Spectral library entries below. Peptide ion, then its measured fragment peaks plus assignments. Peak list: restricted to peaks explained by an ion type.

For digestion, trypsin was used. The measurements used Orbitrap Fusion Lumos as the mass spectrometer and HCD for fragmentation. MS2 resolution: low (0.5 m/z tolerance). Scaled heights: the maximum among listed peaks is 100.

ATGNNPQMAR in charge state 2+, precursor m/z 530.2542
1. 155.1, 3 <b2-H2O>
2. 173.1, 9 <b2>
3. 175.1, 7 <y1>
4. 212.1, 5 <b3-H2O>
5. 229.1, 2 <y2-NH3>
6. 246.2, 8 <y2>
7. 301.8, 9 <y5 2+>
8. 326.2, 2 <b4-H2O>
9. 344.2, 3 <b4>
10. 377.2, 13 <y3>
11. 441.3, 8 <b5-NH3>
12. 458.2, 6 <b5>
13. 459.2, 1 <b5 isotope>
14. 505.3, 8 <y4>
15. 506.3, 2 <y4 isotope>
16. 585.3, 5 <y5-NH3>
17. 586.3, 1 <y5-NH3 isotope>
18. 602.4, 100 <y5>
19. 603.4, 34 <y5 isotope>
20. 699.4, 3 <y6-NH3>
21. 716.4, 23 <y6>
22. 717.4, 9 <y6 isotope>
23. 830.4, 10 <y7>
24. 831.4, 4 <y7 isotope>
25. 870.5, 6 <y8-NH3>
26. 871.4, 3 <y8-NH3 isotope>
27. 887.5, 47 <y8>
28. 888.5, 25 <y8 isotope>
Certainty: 0.99

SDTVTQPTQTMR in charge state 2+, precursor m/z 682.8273
1. 185.1, 3 <b2-H2O>
2. 203.1, 6 <b2>
3. 276.1, 3 <a3>
4. 286.2, 24 <b3-H2O>
5. 304.2, 21 <b3>
6. 306.2, 4 <y2>
7. 375.2, 3 <a4>
8. 385.2, 11 <b4-H2O>
9. 386.4, 4 <b4-H2O isotope>
10. 390.2, 3 <y3-NH3>
11. 407.3, 7 <y3>
12. 486.2, 7 <b5-H2O>
13. 504.2, 5 <b5>
14. 518.2, 2 <y4-NH3>
15. 535.3, 3 <y4>
16. 614.3, 3 <b6-H2O>
17. 636.3, 5 <y5>
18. 715.4, 4 <y6-H2O>
19. 733.4, 100 <y6>
20. 734.4, 32 <y6 isotope>
21. 843.4, 4 <y7-H2O>
22. 844.4, 8 <y7-NH3>
23. 845.4, 3 <y7-NH3 isotope>
24. 861.5, 28 <y7>
25. 862.4, 8 <y7 isotope>
26. 944.5, 3 <y8-H2O>
27. 945.5, 3 <y8-NH3>
28. 962.5, 69 <y8>
29. 963.5, 29 <y8 isotope>
30. 1061.6, 10 <y9>
31. 1062.6, 3 <y9 isotope>
Certainty: 0.99

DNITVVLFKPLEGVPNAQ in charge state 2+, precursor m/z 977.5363
1. 201.1, 3 <y2-NH3>
2. 212.1, 29 <b2-H2O>
3. 218.1, 10 <y2>
4. 230.1, 17 <b2>
5. 332.2, 6 <y3>
6. 343.2, 11 <b3>
7. 411.2, 8 <y4-H2O>
8. 412.2, 23 <y4-NH3>
9. 413.3, 5 <y4-NH3 isotope>
10. 426.3, 25 <b4-H2O>
11. 429.2, 100 <y4>
12. 430.2, 15 <y4 isotope>
13. 444.2, 12 <b4>
14. 525.3, 37 <b5-H2O>
15. 528.3, 4 <y5>
16. 543.3, 12 <b5>
17. 544.2, 4 <b5 isotope>
18. 585.4, 3 <y6>
19. 624.4, 37 <b6-H2O>
20. 642.4, 21 <b6>
21. 643.3, 7 <b6 isotope>
22. 737.5, 5 <b7-H2O>
23. 738.4, 7 <b7-NH3>
24. 755.5, 16 <b7>
25. 884.6, 27 <b8-H2O>
26. 902.5, 10 <b8>
27. 903.5, 5 <b8 isotope>
28. 906.5, 4 <y9-H2O>
29. 907.5, 8 <y9-NH3>
30. 924.5, 11 <y9>
31. 925.5, 4 <y9 isotope>
32. 1052.6, 8 <y10>
33. 1053.6, 7 <y10 isotope>
34. 1199.7, 9 <y11>
35. 1200.7, 5 <y11 isotope>
36. 1312.8, 9 <y12>
37. 1313.7, 6 <y12 isotope>
38. 1411.9, 10 <y13>
39. 1412.8, 6 <y13 isotope>
40. 1426.8, 3 <b13>
41. 1525.8, 12 <b14>
42. 1526.9, 9 <b14 isotope>
Certainty: 0.99

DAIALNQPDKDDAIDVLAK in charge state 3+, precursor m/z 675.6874
1. 159.0, 20 <a2>
2. 187.0, 20 <b2>
3. 200.2, 3 <y2-H2O>
4. 218.2, 13 <y2>
5. 272.2, 4 <a3>
6. 300.2, 25 <b3>
7. 331.3, 10 <y3>
8. 371.2, 12 <b4>
9. 430.3, 12 <y4>
10. 545.3, 10 <y5>
11. 546.3, 3 <y5 isotope>
12. 591.5, 2 <b11 2+>
13. 649.1, 17 <b12 2+>
14. 650.3, 21 <y12 2+>
15. 658.4, 5 <y6>
16. 684.6, 3 <b13 2+>
17. 705.7, 21 <y13-H2O 2+>
18. 729.5, 7 <y7>
19. 730.5, 2 <y7 isotope>
20. 771.7, 20 <y14 2+>
21. 828.2, 45 <y15 2+>
22. 844.6, 6 <y8>
23. 845.7, 2 <y8 isotope>
24. 863.7, 100 <y16 2+>
25. 920.3, 23 <y17 2+>
26. 959.5, 7 <y9>
27. 960.6, 5 <y9 isotope>
28. 1087.7, 4 <y10>
29. 1088.6, 3 <y10 isotope>
30. 1181.7, 3 <b11>
31. 1182.8, 3 <b11 isotope>
32. 1296.7, 10 <b12>
33. 1297.6, 5 <b12 isotope>
34. 1299.7, 36 <y12>
35. 1300.7, 21 <y12 isotope>
Certainty: 0.99

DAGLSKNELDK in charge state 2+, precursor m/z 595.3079
1. 159.1, 28 <a2>
2. 187.1, 20 <b2>
3. 216.2, 9 <a3>
4. 226.2, 3 <b3-H2O>
5. 244.1, 52 <b3>
6. 262.1, 27 <y2>
7. 329.2, 11 <a4>
8. 339.2, 2 <b4-H2O>
9. 357.2, 16 <b4>
10. 358.1, 2 <b4 isotope>
11. 375.3, 12 <y3>
12. 417.3, 21 <y7 2+>
13. 444.2, 6 <b5>
14. 445.2, 2 <b5 isotope>
15. 474.0, 20 <y8 2+>
16. 502.4, 68 <y9 2+>
17. 504.4, 7 <y4>
18. 505.3, 2 <y4 isotope>
19. 538.0, 47 <y10 2+>
20. 586.6, 26 <precursor-H2O 2+>
21. 600.3, 4 <y5-H2O>
22. 601.4, 5 <y5-NH3>
23. 618.4, 22 <y5>
24. 619.3, 6 <y5 isotope>
25. 668.4, 4 <b7-H2O>
26. 686.4, 5 <b7>
27. 746.4, 22 <y6>
28. 747.5, 10 <y6 isotope>
29. 797.4, 4 <b8-H2O>
30. 798.4, 6 <b8-NH3>
31. 815.4, 25 <b8>
32. 833.5, 100 <y7>
33. 834.5, 35 <y7 isotope>
34. 910.6, 3 <b9-H2O>
35. 928.6, 10 <b9 or y8-H2O>
36. 946.5, 14 <y8>
37. 947.5, 4 <y8 isotope>
38. 1003.6, 32 <y9>
39. 1004.6, 15 <y9 isotope>
40. 1026.6, 2 <b10-NH3>
41. 1043.6, 20 <b10>
42. 1044.5, 11 <b10 isotope>
Certainty: 0.99

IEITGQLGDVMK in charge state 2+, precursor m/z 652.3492
1. 215.2, 59 <a2>
2. 243.1, 96 <b2>
3. 278.1, 6 <y2>
4. 328.2, 7 <a3>
5. 356.2, 7 <b3>
6. 377.3, 10 <y3>
7. 429.2, 7 <a4>
8. 549.3, 22 <y5>
9. 550.3, 9 <y5 isotope>
10. 645.4, 10 <y6-NH3>
11. 662.4, 26 <y6>
12. 663.4, 8 <y6 isotope>
13. 773.4, 8 <y7-NH3>
14. 790.5, 8 <y7>
15. 847.5, 72 <y8>
16. 848.5, 21 <y8 isotope>
17. 930.6, 10 <y9-H2O>
18. 948.6, 100 <y9>
19. 949.5, 39 <y9 isotope>
20. 1044.6, 5 <y10-NH3>
21. 1061.6, 75 <y10>
22. 1062.6, 31 <y10 isotope>
23. 1190.7, 21 <y11>
24. 1191.6, 8 <y11 isotope>
Certainty: 0.99